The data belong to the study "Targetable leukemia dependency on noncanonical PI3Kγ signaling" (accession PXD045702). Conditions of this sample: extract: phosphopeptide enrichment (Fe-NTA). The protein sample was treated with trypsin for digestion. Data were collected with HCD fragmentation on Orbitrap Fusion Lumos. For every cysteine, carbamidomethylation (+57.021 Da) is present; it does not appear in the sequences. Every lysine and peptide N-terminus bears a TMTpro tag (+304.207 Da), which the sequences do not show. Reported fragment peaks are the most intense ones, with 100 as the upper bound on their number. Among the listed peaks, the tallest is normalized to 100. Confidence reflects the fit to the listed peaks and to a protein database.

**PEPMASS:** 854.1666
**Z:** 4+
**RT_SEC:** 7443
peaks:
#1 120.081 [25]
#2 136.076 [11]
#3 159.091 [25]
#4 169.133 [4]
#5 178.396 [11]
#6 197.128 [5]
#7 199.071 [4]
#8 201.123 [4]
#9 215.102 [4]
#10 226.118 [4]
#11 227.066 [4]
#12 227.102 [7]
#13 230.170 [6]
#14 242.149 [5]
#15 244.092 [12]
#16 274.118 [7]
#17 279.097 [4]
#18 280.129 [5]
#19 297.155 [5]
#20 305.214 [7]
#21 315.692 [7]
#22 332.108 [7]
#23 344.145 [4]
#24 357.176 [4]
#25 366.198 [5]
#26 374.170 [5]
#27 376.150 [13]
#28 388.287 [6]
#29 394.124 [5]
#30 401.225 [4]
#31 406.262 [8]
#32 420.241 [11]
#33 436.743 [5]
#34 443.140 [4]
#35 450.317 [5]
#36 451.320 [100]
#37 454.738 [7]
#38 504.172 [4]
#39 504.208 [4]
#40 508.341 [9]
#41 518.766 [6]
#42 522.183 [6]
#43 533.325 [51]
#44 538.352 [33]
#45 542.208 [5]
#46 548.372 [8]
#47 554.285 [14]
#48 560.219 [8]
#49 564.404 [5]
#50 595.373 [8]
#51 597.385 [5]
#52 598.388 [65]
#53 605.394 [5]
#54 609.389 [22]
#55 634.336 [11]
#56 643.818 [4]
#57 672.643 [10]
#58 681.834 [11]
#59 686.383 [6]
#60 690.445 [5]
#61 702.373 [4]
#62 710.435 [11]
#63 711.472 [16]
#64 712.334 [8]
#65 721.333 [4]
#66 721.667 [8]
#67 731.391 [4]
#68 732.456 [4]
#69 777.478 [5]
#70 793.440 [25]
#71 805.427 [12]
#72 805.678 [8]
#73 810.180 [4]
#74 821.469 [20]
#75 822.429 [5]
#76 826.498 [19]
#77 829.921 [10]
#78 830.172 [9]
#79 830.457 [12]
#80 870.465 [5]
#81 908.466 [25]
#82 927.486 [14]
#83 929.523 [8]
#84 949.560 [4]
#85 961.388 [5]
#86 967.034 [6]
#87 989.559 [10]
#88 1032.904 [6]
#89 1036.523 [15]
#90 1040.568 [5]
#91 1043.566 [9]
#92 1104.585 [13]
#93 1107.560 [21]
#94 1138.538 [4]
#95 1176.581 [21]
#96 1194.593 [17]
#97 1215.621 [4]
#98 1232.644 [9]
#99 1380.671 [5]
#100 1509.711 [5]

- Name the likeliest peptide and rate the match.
  DLPYDQASWESEDVEIQDYDLFK - confident, 99%

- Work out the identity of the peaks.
  Imm-F 120.081, Imm-Y 136.076, Imm-W 159.091, int DV 215.102, int IQ 242.149, int DQ 244.092, int SW 274.118, int YD 279.097, cleaved tag 305.214, int SED 332.108, int EDV 344.145, int IQD 357.176, int PYD 376.150, int DYD 394.124, b1 420.241, y1 451.320, int PYDQ 504.208, int QDYD 522.183, b2 533.325, y2 598.388, y3 711.472, b4 793.440, y4 826.498, b5 908.466, y5 989.559, b6 1036.523, y6 1104.585, b7 1107.560, b8-H2O 1176.581, b8 1194.593, y7-NH3 1215.621, y7 1232.644, b9 1380.671, b10 1509.711

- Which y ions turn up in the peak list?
  y1, y2, y3, y4, y5, y6 and y7.

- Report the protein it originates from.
  Chromodomain-helicase-DNA-binding protein 4 (CHD4, Q14839), residues 646 to 668.

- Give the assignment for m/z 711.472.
  That's y3 at m/z 711.472, in other words the last 3 residues (LFK), charge 1+.